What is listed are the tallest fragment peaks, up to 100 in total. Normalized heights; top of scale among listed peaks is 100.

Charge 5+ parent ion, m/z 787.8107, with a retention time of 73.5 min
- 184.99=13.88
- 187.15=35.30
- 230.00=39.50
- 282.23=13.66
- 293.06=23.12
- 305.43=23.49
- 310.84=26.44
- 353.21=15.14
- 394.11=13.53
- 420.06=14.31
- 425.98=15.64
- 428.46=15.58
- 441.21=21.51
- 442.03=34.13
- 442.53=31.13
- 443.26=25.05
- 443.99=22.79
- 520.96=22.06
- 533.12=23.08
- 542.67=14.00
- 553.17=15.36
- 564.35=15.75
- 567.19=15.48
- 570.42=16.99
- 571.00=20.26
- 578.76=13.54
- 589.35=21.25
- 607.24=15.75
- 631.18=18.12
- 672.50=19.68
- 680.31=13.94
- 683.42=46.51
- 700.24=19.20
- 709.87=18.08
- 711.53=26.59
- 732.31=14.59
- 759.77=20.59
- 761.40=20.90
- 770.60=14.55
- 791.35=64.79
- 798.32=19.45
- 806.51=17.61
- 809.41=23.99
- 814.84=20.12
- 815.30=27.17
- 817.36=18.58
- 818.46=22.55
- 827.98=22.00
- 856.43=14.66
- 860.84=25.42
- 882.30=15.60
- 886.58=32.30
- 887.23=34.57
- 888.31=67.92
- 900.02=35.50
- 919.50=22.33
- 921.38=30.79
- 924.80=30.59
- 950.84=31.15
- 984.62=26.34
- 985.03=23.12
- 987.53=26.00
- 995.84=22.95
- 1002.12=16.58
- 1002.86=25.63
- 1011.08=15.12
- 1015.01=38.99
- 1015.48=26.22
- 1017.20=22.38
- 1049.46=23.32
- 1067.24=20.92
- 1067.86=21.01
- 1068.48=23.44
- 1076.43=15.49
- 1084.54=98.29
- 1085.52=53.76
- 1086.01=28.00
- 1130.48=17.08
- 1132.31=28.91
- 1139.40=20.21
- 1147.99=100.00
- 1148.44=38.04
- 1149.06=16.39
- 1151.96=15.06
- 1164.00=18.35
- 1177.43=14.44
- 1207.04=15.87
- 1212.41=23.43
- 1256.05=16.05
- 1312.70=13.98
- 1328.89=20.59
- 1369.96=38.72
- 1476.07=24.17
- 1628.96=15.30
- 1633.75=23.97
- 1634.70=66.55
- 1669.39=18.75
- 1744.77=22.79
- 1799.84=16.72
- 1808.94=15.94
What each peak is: 184.99 b2+; 442.03 y4+; 589.35 y5+; 700.24 b7+; 798.32 b8-NH3+; 815.30 b8+; 817.36 y15++; 886.58 b9+; 888.31 y8+; 950.84 y27+++; 987.53 y9+; 1002.12 y19++; 1002.86 b20++; 1068.48 b11-H2O+; 1084.54 y10+; 1085.52 y10+ 13C; 1147.99 y21++; 1151.96 b23++; 1476.07 y28++; 1633.75 y15+
Sequence: AISNNEADAVTLDGGLVYEAGLKPNN[-17.0265]LKPVVAEFHGTK
How sure: 0.40
Could also be: AISNNEADAVTLDGGLVYEAGLKPN[-17.0265]NLKPVVAEFHGTK (0.30)

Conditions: Proteins were digested with trypsin. Spectra were acquired by HCD fragmentation. Fragments were measured at unit resolution, so match them within 0.5 m/z.